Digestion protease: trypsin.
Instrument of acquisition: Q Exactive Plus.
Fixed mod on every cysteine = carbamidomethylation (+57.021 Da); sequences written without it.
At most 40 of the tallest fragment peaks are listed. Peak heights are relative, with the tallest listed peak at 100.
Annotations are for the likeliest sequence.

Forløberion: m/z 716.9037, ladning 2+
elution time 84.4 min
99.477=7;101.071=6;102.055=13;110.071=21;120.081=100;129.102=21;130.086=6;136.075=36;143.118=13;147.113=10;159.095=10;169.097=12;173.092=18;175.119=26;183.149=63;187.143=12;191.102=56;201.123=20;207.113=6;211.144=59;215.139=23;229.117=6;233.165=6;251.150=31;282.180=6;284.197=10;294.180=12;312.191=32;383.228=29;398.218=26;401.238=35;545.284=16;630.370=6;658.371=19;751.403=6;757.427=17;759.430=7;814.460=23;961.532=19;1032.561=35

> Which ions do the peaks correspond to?
191.10 is y2, 401.24 is y4, 251.15 is b2, 398.22 is b3, 545.28 is b4, 658.37 is b5, 814.46 is b7, 961.53 is b8, 1032.56 is b9, 173.09 is y2-H2O, 383.23 is y4-H2O, 630.37 is a5, 169.10 is internal-AP, 183.15 is internal-PL-CO, 187.14 is internal-LT-CO, 211.14 is internal-PL, 215.14 is internal-LT, 282.18 is internal-APL, 294.18 is internal-PLT-H2O, 312.19 is internal-PLT, 110.07 is Imm-H, 120.08 is Imm-F

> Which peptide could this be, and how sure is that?
1) LHFFLVGFAPLTA | 0.99